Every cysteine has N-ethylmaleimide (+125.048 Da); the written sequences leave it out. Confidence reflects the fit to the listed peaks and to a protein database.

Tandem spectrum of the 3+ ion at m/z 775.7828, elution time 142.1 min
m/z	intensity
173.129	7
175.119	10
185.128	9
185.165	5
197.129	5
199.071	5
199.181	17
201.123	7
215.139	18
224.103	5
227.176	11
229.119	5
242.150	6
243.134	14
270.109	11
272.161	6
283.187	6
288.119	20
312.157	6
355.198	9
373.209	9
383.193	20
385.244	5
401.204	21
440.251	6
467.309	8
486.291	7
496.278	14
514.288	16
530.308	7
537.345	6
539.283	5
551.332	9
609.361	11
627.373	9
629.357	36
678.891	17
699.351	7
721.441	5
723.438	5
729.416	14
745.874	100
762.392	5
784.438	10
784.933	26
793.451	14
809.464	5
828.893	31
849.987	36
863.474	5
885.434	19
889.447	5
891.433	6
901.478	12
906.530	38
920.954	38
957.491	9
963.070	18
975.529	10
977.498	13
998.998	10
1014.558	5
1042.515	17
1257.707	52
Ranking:
  ESALILLQTVPTHIQVDAIQK(+8) (secure, 99%)
Theoretical neutral mass: 2324.3195 Da
Error: +3.0 ppm
Cleavages seen: 12 of 20
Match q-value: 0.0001
Explained peaks: 173.13 = internal TV-28; 185.13 = internal AL; 197.13 = internal VP; 199.07 = b2-18; 199.18 = internal LI-28; 201.12 = internal TV; 227.18 = internal LI; 242.15 = internal LQ; 270.11 = b3-18; 272.16 = internal SAL; 283.19 = y2; 288.12 = b3; 373.21 = a4; 383.19 = b4-18; 385.24 = internal SALI; 401.20 = b4; 467.31 = y4; 486.29 = a5; 496.28 = b5-18; 514.29 = b5; 530.31 = y9^2+; 609.36 = b6-18; 627.37 = b6; 629.36 = y11^2+; 678.89 = y12^2+; 729.42 = y13^2+; 784.44 = y14-18^2+; 784.93 = y14-17^2+; 793.45 = y14^2+; 809.46 = y7; 849.99 = y15^2+; 906.53 = y16^2+; 963.07 = y17^2+; 1257.71 = y11

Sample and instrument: Taxon: Drosophila melanogaster. Experimental condition: strain: S2R+; material: cells; silac mix: Hakai knockdown (heavy) vs lacZ control knockdown (light), forward. The peptides result from digestion with trypsin. Acquisition: HCD on Q Exactive Plus.